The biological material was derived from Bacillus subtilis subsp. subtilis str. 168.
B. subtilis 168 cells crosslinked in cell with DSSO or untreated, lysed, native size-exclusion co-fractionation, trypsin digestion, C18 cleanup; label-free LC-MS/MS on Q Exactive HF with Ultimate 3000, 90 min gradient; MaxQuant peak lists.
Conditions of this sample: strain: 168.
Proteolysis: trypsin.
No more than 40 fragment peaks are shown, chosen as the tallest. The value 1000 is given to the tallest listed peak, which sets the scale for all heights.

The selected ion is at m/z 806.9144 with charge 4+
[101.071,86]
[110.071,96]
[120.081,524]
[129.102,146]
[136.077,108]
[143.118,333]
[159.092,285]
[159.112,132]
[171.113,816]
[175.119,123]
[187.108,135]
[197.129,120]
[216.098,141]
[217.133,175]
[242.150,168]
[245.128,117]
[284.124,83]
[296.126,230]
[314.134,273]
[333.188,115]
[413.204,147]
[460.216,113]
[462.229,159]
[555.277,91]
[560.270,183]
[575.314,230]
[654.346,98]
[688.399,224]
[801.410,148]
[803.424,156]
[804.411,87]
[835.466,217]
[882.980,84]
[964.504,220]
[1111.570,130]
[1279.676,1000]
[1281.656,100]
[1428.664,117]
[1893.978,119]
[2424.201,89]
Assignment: VAAPDTVFPFSQAESVWLPNHKDVLETAR [90%]
Calculated monoisotopic mass: 3223.6302 Da | Mass error: -0.5 ppm | Matched intensity: 77% | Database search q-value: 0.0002 | Species: Bacillus subtilis | Observed mass: 3223.628 Da
Annotated peaks: 175.119 is y1 | 688.399 is y6 | 803.424 is y7 | 1279.676 is y11 | 882.980 is y15^2 | 1893.978 is y16 | 171.113 is b2 | 242.150 is b3 | 555.277 is b6 | 654.346 is b7 | 801.410 is b8 | 143.118 is a2 | 159.112 is internal-SV-CO | 187.108 is internal-SV | 216.098 is internal-SQ | 217.133 is internal-FP-CO | 245.128 is internal-FP | 284.124 is internal-APD | 296.126 is internal-PDT-H2O | 314.134 is internal-PDT | 413.204 is internal-PDTV | 460.216 is internal-PFSQ | 560.270 is internal-PDTVF | 101.071 is Q immonium | 110.071 is H immonium | 120.081 is F immonium | 159.092 is W immonium